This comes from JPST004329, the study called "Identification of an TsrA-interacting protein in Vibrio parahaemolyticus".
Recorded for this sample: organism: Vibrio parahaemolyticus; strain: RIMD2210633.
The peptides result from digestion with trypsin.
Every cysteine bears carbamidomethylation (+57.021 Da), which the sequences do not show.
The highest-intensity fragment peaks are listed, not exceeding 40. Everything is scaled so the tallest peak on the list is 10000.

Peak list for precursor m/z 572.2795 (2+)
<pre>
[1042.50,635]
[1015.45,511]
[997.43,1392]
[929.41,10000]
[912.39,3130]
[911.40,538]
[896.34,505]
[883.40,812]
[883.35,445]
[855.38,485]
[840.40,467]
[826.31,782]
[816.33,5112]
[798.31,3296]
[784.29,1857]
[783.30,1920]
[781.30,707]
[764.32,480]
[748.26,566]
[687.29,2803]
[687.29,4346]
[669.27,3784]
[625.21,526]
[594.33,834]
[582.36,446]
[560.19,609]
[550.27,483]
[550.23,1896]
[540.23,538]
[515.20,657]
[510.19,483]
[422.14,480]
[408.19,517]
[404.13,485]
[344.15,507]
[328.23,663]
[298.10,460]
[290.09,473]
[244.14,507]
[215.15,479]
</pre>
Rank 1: TLLEHCENK, 0.99
Mods: only the fixed ones
Chemical formula: C47H78N14O17S
Error: +4.8 ppm
Cleavages seen: 7 of 8
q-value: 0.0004
Neutral mass: 1142.544 Da
Fragment ions:
internal HC 298.10
b3 328.23
y5(2+) 344.15
internal CEN 404.13
internal LEHC 540.23
y4 550.23
b5 594.33
y5-H2O 669.27
y5 687.29
y6-H2O 798.31
y6 816.33
b7 883.40
y7-H2O 911.40
y7-NH3 912.39
y7 929.41
b8 997.43
y8 1042.50